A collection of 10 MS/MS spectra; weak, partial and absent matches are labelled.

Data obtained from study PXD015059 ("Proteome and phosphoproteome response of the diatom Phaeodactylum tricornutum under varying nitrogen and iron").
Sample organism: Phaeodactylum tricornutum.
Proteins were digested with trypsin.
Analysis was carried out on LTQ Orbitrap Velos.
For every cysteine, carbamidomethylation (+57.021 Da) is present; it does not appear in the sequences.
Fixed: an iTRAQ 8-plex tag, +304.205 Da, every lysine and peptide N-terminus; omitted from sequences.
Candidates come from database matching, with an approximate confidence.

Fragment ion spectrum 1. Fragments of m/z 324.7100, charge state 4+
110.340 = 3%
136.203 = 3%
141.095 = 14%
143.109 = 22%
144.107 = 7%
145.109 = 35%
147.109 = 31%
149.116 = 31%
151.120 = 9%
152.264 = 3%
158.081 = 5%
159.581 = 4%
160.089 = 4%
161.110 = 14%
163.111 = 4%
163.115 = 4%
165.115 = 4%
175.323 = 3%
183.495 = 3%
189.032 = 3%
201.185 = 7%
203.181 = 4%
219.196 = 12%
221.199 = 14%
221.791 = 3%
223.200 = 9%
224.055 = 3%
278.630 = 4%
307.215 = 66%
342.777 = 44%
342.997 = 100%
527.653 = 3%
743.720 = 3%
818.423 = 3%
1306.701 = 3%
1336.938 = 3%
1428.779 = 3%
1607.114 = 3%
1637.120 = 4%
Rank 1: unidentified
Observed mass: 1294.811 Da

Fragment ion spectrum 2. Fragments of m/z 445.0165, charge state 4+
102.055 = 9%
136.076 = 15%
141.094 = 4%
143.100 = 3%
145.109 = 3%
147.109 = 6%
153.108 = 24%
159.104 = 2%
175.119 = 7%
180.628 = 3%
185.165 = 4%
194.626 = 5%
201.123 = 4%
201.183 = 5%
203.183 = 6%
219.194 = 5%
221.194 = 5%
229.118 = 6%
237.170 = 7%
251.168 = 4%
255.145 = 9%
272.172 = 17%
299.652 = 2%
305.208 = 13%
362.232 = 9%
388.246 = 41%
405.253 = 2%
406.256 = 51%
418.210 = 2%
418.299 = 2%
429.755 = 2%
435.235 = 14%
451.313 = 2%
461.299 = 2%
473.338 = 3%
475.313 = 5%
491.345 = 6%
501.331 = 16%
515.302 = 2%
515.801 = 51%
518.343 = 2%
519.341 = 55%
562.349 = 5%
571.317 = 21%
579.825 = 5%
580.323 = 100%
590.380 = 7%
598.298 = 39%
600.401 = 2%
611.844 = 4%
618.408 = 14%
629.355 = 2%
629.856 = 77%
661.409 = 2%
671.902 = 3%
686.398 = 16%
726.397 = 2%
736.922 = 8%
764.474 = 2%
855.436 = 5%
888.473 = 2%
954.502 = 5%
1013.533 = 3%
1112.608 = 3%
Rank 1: TIVEKYYPR
Reliability: confident, 99%
PTMs: only the fixed ones
Cleavages seen: 8 of 8
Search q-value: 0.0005
Observed mass: 1776.037 Da
Fragment matches:
102.055 = 9% E immonium
136.076 = 15% Y immonium
141.094 = 4% ?
143.100 = 3% ?
145.109 = 3% ?
147.109 = 6% ?
153.108 = 24% ?
159.104 = 2% ?
175.119 = 7% y(1)
180.628 = 3% ?
185.165 = 4% ?
194.626 = 5% ?
201.123 = 4% internal VE-CO
201.183 = 5% ?
203.183 = 6% ?
219.194 = 5% ?
221.194 = 5% ?
229.118 = 6% internal VE
237.170 = 7% ?
251.168 = 4% ?
255.145 = 9% y(2)-NH3
272.172 = 17% y(2)
299.652 = 2% y(4)(2+)
305.208 = 13% ?
362.232 = 9% ?
388.246 = 41% ?
405.253 = 2% ?
406.256 = 51% b(1)
418.210 = 2% y(3)-NH3
418.299 = 2% ?
429.755 = 2% ?
435.235 = 14% y(3)
451.313 = 2% ?
461.299 = 2% ?
473.338 = 3% ?
475.313 = 5% ?
491.345 = 6% a(2)
501.331 = 16% b(2)-H2O
515.302 = 2% ?
515.801 = 51% y(5)(2+)
518.343 = 2% ?
519.341 = 55% b(2)
562.349 = 5% internal EK
571.317 = 21% y(6)-H2O(2+)
579.825 = 5% ?
580.323 = 100% y(6)(2+)
590.380 = 7% b(5)(2+)
598.298 = 39% y(4)
600.401 = 2% b(3)-H2O
611.844 = 4% ?
618.408 = 14% b(3)
629.355 = 2% ?
629.856 = 77% y(7)(2+)
661.409 = 2% ?
671.902 = 3% b(6)(2+)
686.398 = 16% y(8)(2+)
726.397 = 2% ?
736.922 = 8% ?
764.474 = 2% ?
855.436 = 5% ?
888.473 = 2% internal EKYY
954.502 = 5% ?
1013.533 = 3% ?
1112.608 = 3% ?

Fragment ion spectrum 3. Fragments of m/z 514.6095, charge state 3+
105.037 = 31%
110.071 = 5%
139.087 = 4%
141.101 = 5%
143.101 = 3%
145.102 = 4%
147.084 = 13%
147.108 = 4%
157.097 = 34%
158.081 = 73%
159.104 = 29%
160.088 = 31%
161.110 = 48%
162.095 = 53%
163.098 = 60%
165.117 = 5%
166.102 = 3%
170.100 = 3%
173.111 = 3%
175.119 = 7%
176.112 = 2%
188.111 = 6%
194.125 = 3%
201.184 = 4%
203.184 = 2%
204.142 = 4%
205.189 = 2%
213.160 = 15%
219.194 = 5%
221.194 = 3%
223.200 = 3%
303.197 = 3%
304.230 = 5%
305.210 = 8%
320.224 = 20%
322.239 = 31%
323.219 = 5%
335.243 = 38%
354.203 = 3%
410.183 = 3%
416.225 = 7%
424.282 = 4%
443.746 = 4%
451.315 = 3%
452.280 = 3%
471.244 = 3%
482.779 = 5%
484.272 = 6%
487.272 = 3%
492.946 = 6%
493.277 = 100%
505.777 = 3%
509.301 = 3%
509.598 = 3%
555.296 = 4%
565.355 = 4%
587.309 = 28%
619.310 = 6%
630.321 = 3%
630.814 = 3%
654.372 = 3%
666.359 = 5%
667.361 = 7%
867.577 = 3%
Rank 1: FGM(ox)GGTVRPSGR
Reliability: leaning, 70%
Observed mass: 1540.807 Da
Fragment matches:
105.037 = 31% ?
110.071 = 5% ?
139.087 = 4% ?
141.101 = 5% ?
143.101 = 3% ?
145.102 = 4% ?
147.084 = 13% ?
147.108 = 4% ?
157.097 = 34% ?
158.081 = 73% ?
159.104 = 29% ?
160.088 = 31% y(3)(2+)
161.110 = 48% ?
162.095 = 53% ?
163.098 = 60% ?
165.117 = 5% ?
166.102 = 3% ?
170.100 = 3% ?
173.111 = 3% ?
175.119 = 7% y(1)
176.112 = 2% ?
188.111 = 6% ?
194.125 = 3% ?
201.184 = 4% ?
203.184 = 2% ?
204.142 = 4% ?
205.189 = 2% ?
213.160 = 15% ?
219.194 = 5% ?
221.194 = 3% ?
223.200 = 3% ?
303.197 = 3% ?
304.230 = 5% ?
305.210 = 8% tag ion
320.224 = 20% ?
322.239 = 31% ?
323.219 = 5% ?
335.243 = 38% ?
354.203 = 3% ?
410.183 = 3% ?
416.225 = 7% y(4)
424.282 = 4% a(1)
443.746 = 4% y(9)(2+)
451.315 = 3% ?
452.280 = 3% b(1)
471.244 = 3% ?
482.779 = 5% ?
484.272 = 6% ?
487.272 = 3% ?
492.946 = 6% ?
493.277 = 100% parent-CH4SO(3+)
505.777 = 3% ?
509.301 = 3% b(2)
509.598 = 3% ?
555.296 = 4% y(5)-NH3
565.355 = 4% ?
587.309 = 28% ?
619.310 = 6% ?
630.321 = 3% ?
630.814 = 3% ?
654.372 = 3% y(6)-NH3
666.359 = 5% ?
667.361 = 7% ?
867.577 = 3% ?

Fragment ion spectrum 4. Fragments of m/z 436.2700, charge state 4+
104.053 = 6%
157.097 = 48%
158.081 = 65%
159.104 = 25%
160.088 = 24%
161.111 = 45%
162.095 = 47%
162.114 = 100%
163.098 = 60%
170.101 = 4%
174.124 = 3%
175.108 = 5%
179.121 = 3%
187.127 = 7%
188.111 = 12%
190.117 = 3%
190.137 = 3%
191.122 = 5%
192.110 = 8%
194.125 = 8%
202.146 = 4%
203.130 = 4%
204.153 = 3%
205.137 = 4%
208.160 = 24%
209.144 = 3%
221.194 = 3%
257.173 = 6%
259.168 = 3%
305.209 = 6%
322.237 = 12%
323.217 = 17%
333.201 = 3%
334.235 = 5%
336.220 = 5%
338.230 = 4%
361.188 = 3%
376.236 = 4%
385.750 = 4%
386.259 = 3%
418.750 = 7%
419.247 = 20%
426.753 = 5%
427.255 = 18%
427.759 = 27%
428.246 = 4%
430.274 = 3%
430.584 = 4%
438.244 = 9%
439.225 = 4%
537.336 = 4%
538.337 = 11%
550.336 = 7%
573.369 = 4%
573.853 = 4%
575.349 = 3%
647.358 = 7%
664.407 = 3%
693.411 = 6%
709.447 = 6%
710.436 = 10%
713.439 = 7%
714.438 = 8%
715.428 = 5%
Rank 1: unassigned
Observed mass: 1741.051 Da

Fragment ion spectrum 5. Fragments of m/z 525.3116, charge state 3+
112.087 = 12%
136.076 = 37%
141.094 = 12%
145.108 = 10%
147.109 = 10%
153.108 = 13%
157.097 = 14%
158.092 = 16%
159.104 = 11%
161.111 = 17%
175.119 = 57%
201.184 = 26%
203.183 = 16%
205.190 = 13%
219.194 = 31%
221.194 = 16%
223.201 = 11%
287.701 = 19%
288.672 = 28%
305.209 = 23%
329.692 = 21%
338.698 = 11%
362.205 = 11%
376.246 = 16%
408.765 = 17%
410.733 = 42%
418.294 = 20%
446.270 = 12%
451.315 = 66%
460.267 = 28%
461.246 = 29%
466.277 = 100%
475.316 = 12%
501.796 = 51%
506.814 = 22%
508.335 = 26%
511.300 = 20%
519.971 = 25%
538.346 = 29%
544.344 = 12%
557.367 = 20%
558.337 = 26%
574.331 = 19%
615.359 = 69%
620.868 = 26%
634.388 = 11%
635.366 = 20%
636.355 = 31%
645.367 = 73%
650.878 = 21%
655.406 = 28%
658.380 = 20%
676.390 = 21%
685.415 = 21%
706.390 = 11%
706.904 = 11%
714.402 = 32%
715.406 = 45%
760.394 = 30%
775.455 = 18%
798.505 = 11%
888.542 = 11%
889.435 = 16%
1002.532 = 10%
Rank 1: RDFPVFGK
Reliability: leaning, 80%
Observed mass: 1572.913 Da
Fragment matches:
112.087 = 12% R-NH3 immonium
136.076 = 37% ?
141.094 = 12% ?
145.108 = 10% ?
147.109 = 10% ?
153.108 = 13% ?
157.097 = 14% ?
158.092 = 16% ?
159.104 = 11% ?
161.111 = 17% ?
175.119 = 57% ?
201.184 = 26% ?
203.183 = 16% ?
205.190 = 13% ?
219.194 = 31% ?
221.194 = 16% ?
223.201 = 11% ?
287.701 = 19% ?
288.672 = 28% b(2)(2+)
305.209 = 23% tag ion
329.692 = 21% ?
338.698 = 11% ?
362.205 = 11% b(3)(2+)
376.246 = 16% ?
408.765 = 17% ?
410.733 = 42% b(4)(2+)
418.294 = 20% ?
446.270 = 12% ?
451.315 = 66% y(1)
460.267 = 28% b(5)(2+)
461.246 = 29% ?
466.277 = 100% ?
475.316 = 12% ?
501.796 = 51% ?
506.814 = 22% ?
508.335 = 26% y(2)
511.300 = 20% ?
519.971 = 25% ?
538.346 = 29% ?
544.344 = 12% ?
557.367 = 20% ?
558.337 = 26% ?
574.331 = 19% ?
615.359 = 69% ?
620.868 = 26% ?
634.388 = 11% ?
635.366 = 20% ?
636.355 = 31% ?
645.367 = 73% ?
650.878 = 21% ?
655.406 = 28% y(3)
658.380 = 20% ?
676.390 = 21% ?
685.415 = 21% ?
706.390 = 11% ?
706.904 = 11% ?
714.402 = 32% ?
715.406 = 45% ?
760.394 = 30% ?
775.455 = 18% ?
798.505 = 11% ?
888.542 = 11% ?
889.435 = 16% ?
1002.532 = 10% ?

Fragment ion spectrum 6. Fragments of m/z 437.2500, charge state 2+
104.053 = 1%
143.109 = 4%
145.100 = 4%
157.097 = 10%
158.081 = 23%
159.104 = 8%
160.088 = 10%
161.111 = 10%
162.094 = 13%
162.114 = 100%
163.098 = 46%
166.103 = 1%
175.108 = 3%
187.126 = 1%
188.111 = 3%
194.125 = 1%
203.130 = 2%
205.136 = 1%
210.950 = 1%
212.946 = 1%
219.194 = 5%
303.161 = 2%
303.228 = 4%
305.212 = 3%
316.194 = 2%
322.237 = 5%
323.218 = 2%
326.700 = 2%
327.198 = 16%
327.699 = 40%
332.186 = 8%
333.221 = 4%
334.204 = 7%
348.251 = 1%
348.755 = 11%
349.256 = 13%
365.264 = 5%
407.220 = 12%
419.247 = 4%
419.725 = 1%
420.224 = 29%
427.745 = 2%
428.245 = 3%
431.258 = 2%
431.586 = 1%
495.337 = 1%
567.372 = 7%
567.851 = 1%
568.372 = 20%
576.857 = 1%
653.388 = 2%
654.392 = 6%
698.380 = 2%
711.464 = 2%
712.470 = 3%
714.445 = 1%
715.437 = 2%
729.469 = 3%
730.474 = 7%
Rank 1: none found
Observed mass: 872.485 Da

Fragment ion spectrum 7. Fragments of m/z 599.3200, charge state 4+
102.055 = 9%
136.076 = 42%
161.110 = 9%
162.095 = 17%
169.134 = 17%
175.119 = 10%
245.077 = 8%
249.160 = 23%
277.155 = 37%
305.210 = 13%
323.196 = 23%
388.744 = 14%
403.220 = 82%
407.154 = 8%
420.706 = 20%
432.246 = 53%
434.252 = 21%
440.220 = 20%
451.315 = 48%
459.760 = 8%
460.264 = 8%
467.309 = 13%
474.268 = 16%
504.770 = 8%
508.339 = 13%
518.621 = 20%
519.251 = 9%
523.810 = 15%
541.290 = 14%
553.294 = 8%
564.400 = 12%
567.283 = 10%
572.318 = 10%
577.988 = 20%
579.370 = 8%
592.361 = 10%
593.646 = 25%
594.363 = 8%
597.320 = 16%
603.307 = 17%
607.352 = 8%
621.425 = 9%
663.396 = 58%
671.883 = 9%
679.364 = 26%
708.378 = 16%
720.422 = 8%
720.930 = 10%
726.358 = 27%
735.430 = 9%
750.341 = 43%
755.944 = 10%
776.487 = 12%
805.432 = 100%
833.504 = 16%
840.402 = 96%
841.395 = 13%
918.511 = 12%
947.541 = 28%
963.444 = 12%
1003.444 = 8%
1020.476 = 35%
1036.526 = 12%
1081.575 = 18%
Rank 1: no reliable match
Observed mass: 2393.251 Da

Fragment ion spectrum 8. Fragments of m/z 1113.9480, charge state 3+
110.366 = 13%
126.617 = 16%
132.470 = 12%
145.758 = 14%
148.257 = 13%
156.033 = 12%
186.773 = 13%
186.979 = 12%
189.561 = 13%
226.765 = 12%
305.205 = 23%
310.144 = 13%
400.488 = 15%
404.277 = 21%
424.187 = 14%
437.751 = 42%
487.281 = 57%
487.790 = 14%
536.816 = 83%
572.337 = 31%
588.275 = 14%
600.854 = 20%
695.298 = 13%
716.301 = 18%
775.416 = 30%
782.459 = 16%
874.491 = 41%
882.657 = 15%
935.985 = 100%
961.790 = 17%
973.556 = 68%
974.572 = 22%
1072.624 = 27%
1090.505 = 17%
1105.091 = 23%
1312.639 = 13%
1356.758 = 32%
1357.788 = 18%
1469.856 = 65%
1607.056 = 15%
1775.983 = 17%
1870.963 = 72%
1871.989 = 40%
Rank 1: GGENIVVVAGGVIPPNDYEFLLTETK
Reliability: fairly confident, 90%
PTMs: only the fixed ones
Cleavages seen: 6 of 25
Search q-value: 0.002
Observed mass: 3338.822 Da
Fragment matches:
110.366 = 13% ?
126.617 = 16% ?
132.470 = 12% ?
145.758 = 14% ?
148.257 = 13% ?
156.033 = 12% ?
186.773 = 13% ?
186.979 = 12% ?
189.561 = 13% ?
226.765 = 12% ?
305.205 = 23% ?
310.144 = 13% ?
400.488 = 15% ?
404.277 = 21% ?
424.187 = 14% ?
437.751 = 42% ?
487.281 = 57% ?
487.790 = 14% ?
536.816 = 83% ?
572.337 = 31% ?
588.275 = 14% ?
600.854 = 20% ?
695.298 = 13% ?
716.301 = 18% ?
775.416 = 30% b(5)
782.459 = 16% y(4)
874.491 = 41% b(6)
882.657 = 15% ?
935.985 = 100% y(13)(2+)
961.790 = 17% ?
973.556 = 68% b(7)
974.572 = 22% ?
1072.624 = 27% b(8)
1090.505 = 17% ?
1105.091 = 23% ?
1312.639 = 13% ?
1356.758 = 32% ?
1357.788 = 18% ?
1469.856 = 65% b(13)
1607.056 = 15% ?
1775.983 = 17% ?
1870.963 = 72% y(13)
1871.989 = 40% ?

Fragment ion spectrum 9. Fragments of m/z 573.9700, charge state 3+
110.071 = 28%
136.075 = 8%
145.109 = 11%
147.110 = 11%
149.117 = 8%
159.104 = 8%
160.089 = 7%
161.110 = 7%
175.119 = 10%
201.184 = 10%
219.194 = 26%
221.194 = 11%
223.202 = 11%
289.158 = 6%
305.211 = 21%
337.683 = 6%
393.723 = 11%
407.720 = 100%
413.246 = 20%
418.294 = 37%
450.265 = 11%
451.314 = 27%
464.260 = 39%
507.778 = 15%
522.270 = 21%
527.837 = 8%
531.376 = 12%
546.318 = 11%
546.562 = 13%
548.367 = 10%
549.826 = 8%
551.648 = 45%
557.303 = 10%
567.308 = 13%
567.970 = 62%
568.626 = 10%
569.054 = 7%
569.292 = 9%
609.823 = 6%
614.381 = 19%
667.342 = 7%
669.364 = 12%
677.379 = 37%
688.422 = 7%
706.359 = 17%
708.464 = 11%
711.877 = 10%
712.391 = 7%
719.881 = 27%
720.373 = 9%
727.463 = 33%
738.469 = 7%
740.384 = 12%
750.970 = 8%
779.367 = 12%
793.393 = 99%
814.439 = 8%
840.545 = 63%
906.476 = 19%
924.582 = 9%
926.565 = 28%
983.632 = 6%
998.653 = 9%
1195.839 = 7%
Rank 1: SAVDHLSGFNVGGR
Reliability: leaning, 80%
Observed mass: 1718.888 Da
Fragment matches:
110.071 = 28% H immonium
136.075 = 8% ?
145.109 = 11% ?
147.110 = 11% ?
149.117 = 8% ?
159.104 = 8% ?
160.089 = 7% ?
161.110 = 7% ?
175.119 = 10% y(1)
201.184 = 10% ?
219.194 = 26% ?
221.194 = 11% ?
223.202 = 11% ?
289.158 = 6% y(3)
305.211 = 21% tag ion
337.683 = 6% ?
393.723 = 11% ?
407.720 = 100% b(5)(2+)
413.246 = 20% ?
418.294 = 37% ?
450.265 = 11% ?
451.314 = 27% ?
464.260 = 39% b(6)(2+)
507.778 = 15% b(7)(2+)
522.270 = 21% y(10)(2+)
527.837 = 8% ?
531.376 = 12% ?
546.318 = 11% ?
546.562 = 13% ?
548.367 = 10% ?
549.826 = 8% ?
551.648 = 45% ?
557.303 = 10% ?
567.308 = 13% ?
567.970 = 62% parent-H2O(3+)
568.626 = 10% ?
569.054 = 7% ?
569.292 = 9% ?
609.823 = 6% b(9)(2+)
614.381 = 19% ?
667.342 = 7% ?
669.364 = 12% ?
677.379 = 37% b(4)
688.422 = 7% ?
706.359 = 17% y(7)
708.464 = 11% ?
711.877 = 10% ?
712.391 = 7% ?
719.881 = 27% ?
720.373 = 9% ?
727.463 = 33% ?
738.469 = 7% ?
740.384 = 12% ?
750.970 = 8% ?
779.367 = 12% ?
793.393 = 99% y(8)
814.439 = 8% b(5)
840.545 = 63% ?
906.476 = 19% y(9)
924.582 = 9% ?
926.565 = 28% ?
983.632 = 6% ?
998.653 = 9% ?
1195.839 = 7% ?

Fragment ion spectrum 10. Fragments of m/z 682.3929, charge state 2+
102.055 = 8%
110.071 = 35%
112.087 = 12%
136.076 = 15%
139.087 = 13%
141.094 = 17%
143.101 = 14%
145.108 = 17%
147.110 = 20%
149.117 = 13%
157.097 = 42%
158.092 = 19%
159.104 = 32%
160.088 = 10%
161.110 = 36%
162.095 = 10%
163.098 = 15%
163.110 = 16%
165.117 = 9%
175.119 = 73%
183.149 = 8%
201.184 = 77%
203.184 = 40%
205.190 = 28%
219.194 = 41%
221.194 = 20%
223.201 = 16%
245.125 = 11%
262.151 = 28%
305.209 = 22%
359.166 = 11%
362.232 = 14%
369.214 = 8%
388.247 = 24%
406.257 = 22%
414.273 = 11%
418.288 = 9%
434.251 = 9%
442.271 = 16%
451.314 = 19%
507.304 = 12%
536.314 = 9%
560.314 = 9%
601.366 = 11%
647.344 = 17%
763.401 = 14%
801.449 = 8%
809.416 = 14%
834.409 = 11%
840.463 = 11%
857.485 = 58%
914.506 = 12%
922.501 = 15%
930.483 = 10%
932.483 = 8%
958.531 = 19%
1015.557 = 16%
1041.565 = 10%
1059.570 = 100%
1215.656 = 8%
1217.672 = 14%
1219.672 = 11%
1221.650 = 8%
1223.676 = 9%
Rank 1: TTPLSALNSR
Reliability: fairly confident, 85%
PTMs: only the fixed ones
Cleavages seen: 6 of 9
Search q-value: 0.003
Observed mass: 1362.771 Da
Fragment matches:
102.055 = 8% ?
110.071 = 35% ?
112.087 = 12% R-NH3 immonium
136.076 = 15% ?
139.087 = 13% ?
141.094 = 17% ?
143.101 = 14% ?
145.108 = 17% ?
147.110 = 20% ?
149.117 = 13% ?
157.097 = 42% ?
158.092 = 19% y(1)-NH3
159.104 = 32% ?
160.088 = 10% ?
161.110 = 36% ?
162.095 = 10% ?
163.098 = 15% ?
163.110 = 16% ?
165.117 = 9% ?
175.119 = 73% y(1)
183.149 = 8% ?
201.184 = 77% ?
203.184 = 40% ?
205.190 = 28% ?
219.194 = 41% ?
221.194 = 20% ?
223.201 = 16% ?
245.125 = 11% y(2)-NH3
262.151 = 28% y(2)
305.209 = 22% ?
359.166 = 11% y(3)-NH3
362.232 = 14% ?
369.214 = 8% internal PLSA
388.247 = 24% ?
406.257 = 22% b(1)
414.273 = 11% ?
418.288 = 9% ?
434.251 = 9% ?
442.271 = 16% ?
451.314 = 19% ?
507.304 = 12% b(2)
536.314 = 9% ?
560.314 = 9% y(5)
601.366 = 11% ?
647.344 = 17% y(6)
763.401 = 14% ?
801.449 = 8% ?
809.416 = 14% ?
834.409 = 11% ?
840.463 = 11% y(8)-NH3
857.485 = 58% y(8)
914.506 = 12% ?
922.501 = 15% ?
930.483 = 10% ?
932.483 = 8% ?
958.531 = 19% y(9)
1015.557 = 16% ?
1041.565 = 10% ?
1059.570 = 100% ?
1215.656 = 8% ?
1217.672 = 14% ?
1219.672 = 11% ?
1221.650 = 8% ?
1223.676 = 9% ?